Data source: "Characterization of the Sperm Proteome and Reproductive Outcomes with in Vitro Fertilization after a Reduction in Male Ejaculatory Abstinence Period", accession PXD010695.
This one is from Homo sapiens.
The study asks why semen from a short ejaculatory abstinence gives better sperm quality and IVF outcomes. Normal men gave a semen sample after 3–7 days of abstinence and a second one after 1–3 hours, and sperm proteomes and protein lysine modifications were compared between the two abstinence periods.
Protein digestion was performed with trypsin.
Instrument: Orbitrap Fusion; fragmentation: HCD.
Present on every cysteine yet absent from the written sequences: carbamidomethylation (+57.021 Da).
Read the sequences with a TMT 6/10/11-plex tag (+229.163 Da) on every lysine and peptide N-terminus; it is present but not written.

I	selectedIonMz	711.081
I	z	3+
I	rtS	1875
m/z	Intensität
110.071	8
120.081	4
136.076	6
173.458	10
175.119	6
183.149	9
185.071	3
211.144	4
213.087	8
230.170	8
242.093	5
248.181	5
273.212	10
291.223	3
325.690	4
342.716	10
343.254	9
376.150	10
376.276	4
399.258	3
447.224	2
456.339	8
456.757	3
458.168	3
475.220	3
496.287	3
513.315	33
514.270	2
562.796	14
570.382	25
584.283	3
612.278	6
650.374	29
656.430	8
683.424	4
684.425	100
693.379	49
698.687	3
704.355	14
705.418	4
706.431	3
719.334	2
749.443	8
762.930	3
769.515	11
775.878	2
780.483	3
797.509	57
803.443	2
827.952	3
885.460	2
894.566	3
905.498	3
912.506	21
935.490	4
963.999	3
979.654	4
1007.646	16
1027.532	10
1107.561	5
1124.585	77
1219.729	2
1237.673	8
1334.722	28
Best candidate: LLNNLPLPDYVHPQLR
Probability: 99%
Modified residues: only the fixed ones
Chemical formula: C96[13C]4H160N25[15N]O25
Bonds covered: 13 of 15
Organism: Homo sapiens
Precursor neutral mass: 2130.221 Da
Order not shown by the fragments: P13-L15
Assigned peaks: 175.12 y1; 513.32 y4; 650.37 y5; 325.69 y5^2+; 749.44 y6; 912.51 y7; 456.76 y7^2+; 1027.53 y8; 514.27 y8^2+; 1124.59 y9; 562.80 y9^2+; 1237.67 y10; 1334.72 y11; 343.25 b1; 456.34 b2; 570.38 b3; 684.43 b4; 797.51 b5; 894.57 b6; 1007.65 b7; 1219.73 b9; 496.29 y4-17; 1107.56 y9-17; 780.48 b5-17; 656.43 a4; 769.52 a5; 979.65 a7; 183.15 internal-LP-28; 211.14 internal-LP; 213.09 internal-PD; 376.15 internal-PDY; 475.22 internal-PDYV; 612.28 internal-PDYVH; 110.07 imm H; 136.08 imm Y; 230.17 tag ion